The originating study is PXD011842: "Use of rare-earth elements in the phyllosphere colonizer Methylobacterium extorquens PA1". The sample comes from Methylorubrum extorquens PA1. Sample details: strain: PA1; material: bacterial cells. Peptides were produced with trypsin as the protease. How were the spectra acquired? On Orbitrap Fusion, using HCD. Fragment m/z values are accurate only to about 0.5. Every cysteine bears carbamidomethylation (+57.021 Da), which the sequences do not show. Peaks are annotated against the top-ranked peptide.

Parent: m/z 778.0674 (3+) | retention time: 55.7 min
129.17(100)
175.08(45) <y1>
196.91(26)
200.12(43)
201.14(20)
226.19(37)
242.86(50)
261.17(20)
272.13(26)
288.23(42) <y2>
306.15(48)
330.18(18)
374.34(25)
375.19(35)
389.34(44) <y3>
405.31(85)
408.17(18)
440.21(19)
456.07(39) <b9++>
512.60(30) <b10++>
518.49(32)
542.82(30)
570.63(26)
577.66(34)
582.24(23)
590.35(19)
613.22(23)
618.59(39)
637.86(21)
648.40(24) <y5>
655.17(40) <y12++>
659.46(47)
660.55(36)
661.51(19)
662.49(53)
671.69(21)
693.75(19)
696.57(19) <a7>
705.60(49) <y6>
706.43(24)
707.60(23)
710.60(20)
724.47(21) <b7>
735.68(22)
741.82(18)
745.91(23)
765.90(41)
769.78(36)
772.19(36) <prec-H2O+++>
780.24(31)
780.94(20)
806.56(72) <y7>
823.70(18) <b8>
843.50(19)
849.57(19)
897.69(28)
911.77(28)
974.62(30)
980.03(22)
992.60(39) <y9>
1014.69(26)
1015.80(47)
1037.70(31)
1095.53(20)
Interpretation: KLPEGAQVSLETSGETGQMTIR (prob. 0.99)
Molecular formula: C97H166N28O36S
Error: +2.7 ppm
Share of listed intensity explained: 25%
Neutral mass: 2331.180 Da